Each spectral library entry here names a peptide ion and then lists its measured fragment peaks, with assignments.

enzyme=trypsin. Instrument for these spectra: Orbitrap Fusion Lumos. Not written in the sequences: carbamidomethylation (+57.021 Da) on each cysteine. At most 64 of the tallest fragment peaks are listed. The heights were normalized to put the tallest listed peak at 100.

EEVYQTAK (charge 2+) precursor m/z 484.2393
102.055 8 = a1
110.071 6
124.039 3
129.066 2
129.102 4 = y1-H2O
130.086 3 = y1-NH3
136.075 22 = Imm-Y
141.066 13
143.118 5
147.112 7 = y1
159.076 17
167.081 3
173.128 3
175.119 9
181.097 2
187.071 6
195.075 7
199.107 9
201.124 2 = y2-NH3
212.103 2
213.086 7
218.150 6 = y2
223.155 2
227.102 7
231.097 11 = a2
235.144 4
241.081 10 = b2-H2O
249.097 2
251.150 3
259.091 8 = b2
267.108 2
292.129 8
304.161 7
312.154 3
319.197 20 = y3
340.150 4 = b3-H2O
364.161 5
375.165 2 = int YQT-H2O
393.176 3 = int YQT
411.232 2
412.219 2
417.246 12
429.245 6 = y4-H2O
430.229 12 = y4-NH3
446.211 4
446.722 2
447.256 15 = y4
554.304 57
575.281 4
592.310 2 = y5-H2O
593.294 3 = y5-NH3
610.318 40 = y5
665.334 5
665.352 2
683.351 22
691.365 2
693.331 7
709.386 19 = y6
744.375 5
762.387 4
763.375 3
780.398 100
838.416 2
930.442 2
Assignment confidence: confident

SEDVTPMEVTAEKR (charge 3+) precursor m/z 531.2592
102.055 7 = Imm-E
104.052 5 = Imm-M
112.075 5
126.055 18
129.102 8
144.065 4
147.113 3
153.102 9
154.050 18
171.076 20
171.112 6 = int TP-CO
173.128 3 = int VT-CO
175.119 23 = y1
187.108 31 = int DV-CO
189.087 70 = a2
199.107 5 = int TP
201.105 20 = int PM-CO
201.124 5 = int VT
213.160 4
215.102 28 = int DV
217.081 42 = b2
218.150 5
229.100 18 = int PM
240.134 5
245.075 6 = int ED
246.156 6
268.129 10
298.140 5 = int DVT-H2O
303.212 23 = y2
304.161 10
305.165 11
312.119 7
314.096 7 = b3-H2O
314.234 5
316.149 11 = int DVT
318.221 8
332.108 38 = b3
358.141 24 = int PME
367.198 4
403.182 3
416.728 4 = y7^2+
420.223 10
427.180 3
429.212 3 = int VTPM
432.256 5 = y3
457.212 6 = int PMEV
459.191 6 = int TPME
503.296 14 = y4
513.275 7
514.261 15
558.257 4 = int PMEVT
604.340 53 = y5
634.348 31
688.845 4
703.407 49 = y6
733.419 22
814.441 4 = y7-H2O
832.453 70 = y7
963.490 64 = y8
1041.528 33
1060.542 100 = y9
1143.580 8 = y10-H2O
1161.578 5
1161.590 59 = y10
Assignment confidence: confident

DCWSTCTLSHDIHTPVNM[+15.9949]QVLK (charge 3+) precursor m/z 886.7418
110.071 18 = Imm-H
129.102 9 = y1-H2O
130.065 11
130.086 6 = y1-NH3
133.043 5 = Imm-C(cam)
133.060 53
147.112 14 = y1
159.076 9
159.091 77 = Imm-W
234.054 8
242.010 4
248.069 21 = a2
251.149 6 = int IH
253.093 5 = int HD
259.037 17
260.197 12 = y2
262.085 7 = int TC
276.064 100 = b2
319.121 6
340.124 7 = int SHD
357.157 8
359.265 6 = y3
371.134 23
390.144 5 = int NM[+15.9949]Q
462.142 11 = b3
531.164 5 = b4-H2O
554.256 6
586.268 9 = int PVNM[+15.9949]Q
621.334 6
684.403 10 = y6-CH4SO
748.401 6 = y6
815.340 6
817.916 6 = y14^2+
818.403 5
880.525 55 = y8-CH4SO
893.482 5
902.369 17
944.522 58 = y8
981.581 16
1005.505 6
1015.472 5
1024.516 5
1045.559 22 = y9
1047.019 5 = y18-NH3^2+
1058.030 5
1065.479 6
1088.444 12
1090.027 6 = y19-H2O^2+
1118.620 9
1152.516 5
1160.580 7
1182.628 8 = y10
1183.609 5
1192.574 5
1253.560 5
1363.507 9 = b11
1476.608 6
1570.811 9
1848.930 11
1944.980 12 = y17-CH4SO
2046.035 11 = y18-CH4SO
2110.018 17 = y18
2133.073 29 = y19-CH4SO
2197.067 28 = y19
Assignment confidence: confident